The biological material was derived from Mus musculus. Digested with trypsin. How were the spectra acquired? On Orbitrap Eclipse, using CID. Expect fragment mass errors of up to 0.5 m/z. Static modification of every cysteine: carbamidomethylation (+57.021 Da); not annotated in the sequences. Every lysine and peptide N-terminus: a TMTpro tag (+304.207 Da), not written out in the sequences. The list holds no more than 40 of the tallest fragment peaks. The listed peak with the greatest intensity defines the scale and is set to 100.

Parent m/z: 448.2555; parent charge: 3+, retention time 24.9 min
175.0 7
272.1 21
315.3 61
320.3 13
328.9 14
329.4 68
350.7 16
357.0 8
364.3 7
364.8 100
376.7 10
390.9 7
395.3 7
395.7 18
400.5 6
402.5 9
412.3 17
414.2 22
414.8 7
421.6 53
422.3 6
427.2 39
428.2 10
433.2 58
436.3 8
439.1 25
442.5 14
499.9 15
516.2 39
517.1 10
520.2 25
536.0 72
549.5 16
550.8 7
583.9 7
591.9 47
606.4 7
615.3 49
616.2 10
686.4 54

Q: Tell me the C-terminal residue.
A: It is arginine (R).

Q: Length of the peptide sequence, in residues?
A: 11 residues long.

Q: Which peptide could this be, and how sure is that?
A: AGSHAVNGVAR
Confidence: 99%

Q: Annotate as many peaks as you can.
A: 175.0 = y1; 516.2 = y5; 615.3 = y6; 686.4 = y7; 412.3 = y8 2+; 433.2 = b2; 520.2 = b3; 329.4 = b4 2+; 364.8 = b5 2+; 414.2 = b6 2+; 499.9 = b8 2+; 549.5 = b9 2+; 442.5 = precursor-H2O 3+; 517.1 = y5 isotope; 616.2 = y6 isotope

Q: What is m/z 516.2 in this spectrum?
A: The peak at m/z 516.2 belongs to y5, i.e. the last 5 residues (NGVAR), charge 1+.

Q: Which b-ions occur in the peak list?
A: b2, b3, b4, b5, b6, b8 and b9.